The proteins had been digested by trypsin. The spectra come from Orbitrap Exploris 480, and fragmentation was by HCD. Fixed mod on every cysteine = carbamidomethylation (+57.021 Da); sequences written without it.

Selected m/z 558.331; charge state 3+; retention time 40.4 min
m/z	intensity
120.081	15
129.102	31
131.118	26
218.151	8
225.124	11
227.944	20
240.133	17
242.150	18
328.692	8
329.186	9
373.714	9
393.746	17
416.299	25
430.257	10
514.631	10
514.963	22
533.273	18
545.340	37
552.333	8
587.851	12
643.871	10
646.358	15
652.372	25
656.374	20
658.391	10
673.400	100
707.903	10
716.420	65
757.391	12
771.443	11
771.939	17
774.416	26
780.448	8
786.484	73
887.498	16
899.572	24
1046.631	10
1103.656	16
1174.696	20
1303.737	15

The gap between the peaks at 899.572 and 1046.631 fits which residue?
Gap: 147.059 | Match: phenylalanine (F) | Residue mass: 147.068

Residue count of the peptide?
14 residues long.

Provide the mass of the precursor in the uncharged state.
The m/z less the proton mass (1.00728), all multiplied by 3, is 1671.971 Da.

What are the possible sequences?
IQKEAGFLLQELRK [0.99]

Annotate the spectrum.
* 120.08 = imm. F
* 129.10 = y1-H2O
* 225.12 = b2-NH3
* 242.15 = b2
* 328.69 = y5-NH3 2+
* 393.75 = y6 2+
* 416.30 = y3
* 545.34 = y4
* 552.33 = y9 2+
* 587.85 = y10 2+
* 652.37 = y11 2+
* 656.37 = y5-NH3
* 673.40 = y5
* 707.90 = y12-NH3 2+
* 716.42 = y12 2+
* 757.39 = b7-NH3
* 771.44 = y13-H2O 2+
* 771.94 = y13-NH3 2+
* 774.42 = b7
* 780.45 = y13 2+
* 786.48 = y6
* 887.50 = b8
* 899.57 = y7
* 1046.63 = y8
* 1103.66 = y9
* 1174.70 = y10
* 1303.74 = y11

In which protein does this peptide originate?
Cytochrome P450 2E1 (GW7_03412, G5B0T5, Heterocephalus glaber), residues 141 to 154 (not unique: other genes encoding it, 2).

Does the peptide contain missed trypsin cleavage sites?
2; cleavage was missed after K3 and R13.

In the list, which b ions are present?
b2, b7 and b8.

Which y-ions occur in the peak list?
y3, y4, y5, y6, y7, y8, y9, y10, y11, y12 and y13.